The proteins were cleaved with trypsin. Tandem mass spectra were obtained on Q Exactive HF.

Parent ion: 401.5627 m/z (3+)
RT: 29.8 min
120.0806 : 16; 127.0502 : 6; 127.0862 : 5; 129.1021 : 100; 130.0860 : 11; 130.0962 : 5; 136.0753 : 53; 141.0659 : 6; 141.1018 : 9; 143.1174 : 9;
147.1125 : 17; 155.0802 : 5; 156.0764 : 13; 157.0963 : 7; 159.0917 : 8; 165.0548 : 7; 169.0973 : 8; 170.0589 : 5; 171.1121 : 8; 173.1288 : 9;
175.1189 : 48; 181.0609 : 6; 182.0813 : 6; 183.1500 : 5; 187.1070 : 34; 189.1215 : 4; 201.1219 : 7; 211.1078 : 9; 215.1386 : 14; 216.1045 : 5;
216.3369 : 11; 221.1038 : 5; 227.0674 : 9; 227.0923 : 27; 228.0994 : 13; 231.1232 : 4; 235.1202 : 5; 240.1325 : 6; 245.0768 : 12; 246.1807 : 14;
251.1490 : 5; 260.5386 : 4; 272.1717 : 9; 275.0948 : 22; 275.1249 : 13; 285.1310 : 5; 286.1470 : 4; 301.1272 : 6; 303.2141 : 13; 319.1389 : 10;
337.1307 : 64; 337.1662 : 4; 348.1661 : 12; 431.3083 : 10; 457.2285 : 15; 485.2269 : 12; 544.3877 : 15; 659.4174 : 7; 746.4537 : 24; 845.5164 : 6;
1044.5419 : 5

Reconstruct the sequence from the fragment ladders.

Taking the precursor at m/z 401.5627 with its charge of 3+, we get a neutral mass of 1201.666 Da.

The y ladder begins at 19.018 (water plus a proton) and is read from the C-terminus:
y1 175.1189: +156.1011 = R
y2 303.2141: +128.0952 = K
y3 431.3083: +128.0942 = K
y4 544.3877: +113.0794 = L/I
y5 659.4174: +115.0297 = D
y6 746.4537: +87.0363 = S
y7 845.5164: +99.0627 = V
Difference between MH+ and the last y ion: 357.16 = a gap (residues unknown)

So far the sequence reads [gap 357.16]VSDLKKR, with masses in place of the unread parts. I and L are not distinguished.

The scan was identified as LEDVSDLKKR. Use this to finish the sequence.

LED accounts for the 357.16 gap (calc. 357.154).
Peptide mass: 1201.667 Da (calculated).

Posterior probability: 99%
Annotated peaks: y1 175.1189 | a2 215.1386 | y2 303.2141 | y3 431.3083 | b4 457.2285 | y4 544.3877 | y5 659.4174 | y6 746.4537 | y7 845.5164